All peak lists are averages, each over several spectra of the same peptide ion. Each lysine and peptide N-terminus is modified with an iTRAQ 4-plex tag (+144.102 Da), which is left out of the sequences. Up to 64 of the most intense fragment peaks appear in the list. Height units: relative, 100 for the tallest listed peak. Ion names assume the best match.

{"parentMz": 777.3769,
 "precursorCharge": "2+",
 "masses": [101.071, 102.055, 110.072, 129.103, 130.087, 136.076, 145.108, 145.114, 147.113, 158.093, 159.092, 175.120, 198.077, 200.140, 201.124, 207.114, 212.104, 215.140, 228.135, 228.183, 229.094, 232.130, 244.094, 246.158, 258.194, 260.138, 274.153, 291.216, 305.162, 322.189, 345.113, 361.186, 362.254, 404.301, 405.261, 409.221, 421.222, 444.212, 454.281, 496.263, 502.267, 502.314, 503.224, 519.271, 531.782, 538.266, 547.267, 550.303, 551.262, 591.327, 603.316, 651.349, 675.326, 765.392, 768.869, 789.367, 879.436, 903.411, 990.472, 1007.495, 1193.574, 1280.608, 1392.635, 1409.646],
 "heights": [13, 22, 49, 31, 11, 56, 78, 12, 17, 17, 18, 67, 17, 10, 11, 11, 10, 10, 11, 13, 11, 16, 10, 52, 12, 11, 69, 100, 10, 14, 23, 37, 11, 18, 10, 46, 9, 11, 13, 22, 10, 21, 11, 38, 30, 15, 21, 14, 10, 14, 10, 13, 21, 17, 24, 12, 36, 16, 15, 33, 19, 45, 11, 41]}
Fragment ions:
| m/z | ion |
|---|---|
| 175.120 | y1 +R |
| 322.189 | y2 +F |
| 409.221 | y3 +S |
| 538.266 | y4 +E |
| 651.349 | y5 +L |
| 765.392 | y6 +N |
| 879.436 | y7 +N |
| 1007.495 | y8 +Q |
| 1193.574 | y9 +W |
| 1280.608 | y10 +S |
| 274.153 | b1 +E |
| 361.186 | b2 +S |
| 547.267 | b3 +W |
| 675.326 | b4 +Q |
| 789.367 | b5 +N |
| 903.411 | b6 +N |
| 158.093 | y1-NH3 |
| 305.162 | y2-NH3 |
| 990.472 | y8-NH3 |
| 246.158 | a1 |
| 519.271 | a3 |
| 768.869 | prec-NH3++ |
| 200.140 | NL-CO internal |
| 228.135 | NL internal |
| 229.094 | NN internal |
| 444.212 | NLES internal |
| 101.071 | imm(Q) |
| 102.055 | imm(E) |
| 159.092 | imm(W) |
| 145.108 | whole tag |
Peptide candidates:
1) ESWQNNLESFR: very high
Mods: only the fixed ones | Chemical formula: C65[13C]3H100N19[15N]O22 | Matched intensity: 55% | Bonds covered: 10 of 10 | Residues the ladder does not order: none

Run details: Organism: Plasmodium falciparum. Fragmentation was carried out by HCD.